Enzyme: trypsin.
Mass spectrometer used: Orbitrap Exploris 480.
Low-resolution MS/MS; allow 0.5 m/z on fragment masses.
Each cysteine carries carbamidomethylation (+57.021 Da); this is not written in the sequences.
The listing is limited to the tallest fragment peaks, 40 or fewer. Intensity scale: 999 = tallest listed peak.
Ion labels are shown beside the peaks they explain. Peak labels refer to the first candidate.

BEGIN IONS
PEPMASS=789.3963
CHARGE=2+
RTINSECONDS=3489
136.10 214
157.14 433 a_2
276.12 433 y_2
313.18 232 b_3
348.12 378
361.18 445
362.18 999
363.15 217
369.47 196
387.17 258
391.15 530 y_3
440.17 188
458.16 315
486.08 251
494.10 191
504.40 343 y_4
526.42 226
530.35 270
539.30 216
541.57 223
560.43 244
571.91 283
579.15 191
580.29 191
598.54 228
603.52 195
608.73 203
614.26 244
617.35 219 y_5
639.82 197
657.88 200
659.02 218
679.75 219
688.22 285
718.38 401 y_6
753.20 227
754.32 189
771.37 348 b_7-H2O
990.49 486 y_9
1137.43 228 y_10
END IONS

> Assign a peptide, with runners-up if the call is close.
{"ALQQM[Oxidation]SNATIIDEK": "99%"}

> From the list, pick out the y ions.
y2, y3, y4, y5, y6, y9 and y10.

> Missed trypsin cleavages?
Zero.

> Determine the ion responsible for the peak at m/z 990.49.
Peak at m/z 990.49, assigned y_9: the last 9 residues (SNATIIDEK), charge 1+.